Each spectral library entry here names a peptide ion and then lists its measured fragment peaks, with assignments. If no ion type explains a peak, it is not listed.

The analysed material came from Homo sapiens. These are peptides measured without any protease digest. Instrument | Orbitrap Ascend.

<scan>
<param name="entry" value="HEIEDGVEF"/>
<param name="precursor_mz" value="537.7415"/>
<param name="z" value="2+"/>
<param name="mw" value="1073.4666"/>
<peaks>
<pt mz="110.07" intensity="10" ion="imm(H)"/>
<pt mz="120.08" intensity="74" ion="imm(F)"/>
<pt mz="166.09" intensity="61" ion="y1+"/>
<pt mz="215.14" intensity="20" ion="EI-CO internal"/>
<pt mz="243.13" intensity="20" ion="EI internal"/>
<pt mz="267.11" intensity="19" ion="b2+"/>
<pt mz="277.12" intensity="86" ion="y2-H2O+"/>
<pt mz="295.13" intensity="5" ion="y2+"/>
<pt mz="362.18" intensity="5" ion="b3-H2O+"/>
<pt mz="380.19" intensity="11" ion="b3+"/>
<pt mz="509.24" intensity="9" ion="b4+"/>
<pt mz="624.26" intensity="9" ion="b5+"/>
<pt mz="663.27" intensity="9" ion="b6-H2O+"/>
<pt mz="681.28" intensity="95" ion="b6+"/>
<pt mz="752.36" intensity="35" ion="a7+"/>
<pt mz="762.34" intensity="9" ion="b7-H2O+"/>
<pt mz="780.35" intensity="100" ion="b7+"/>
<pt mz="881.40" intensity="8" ion="a8+"/>
<pt mz="891.39" intensity="10" ion="b8-H2O+"/>
<pt mz="909.40" intensity="100" ion="b8+"/>
</peaks>
</scan>
Est. probability: 0.99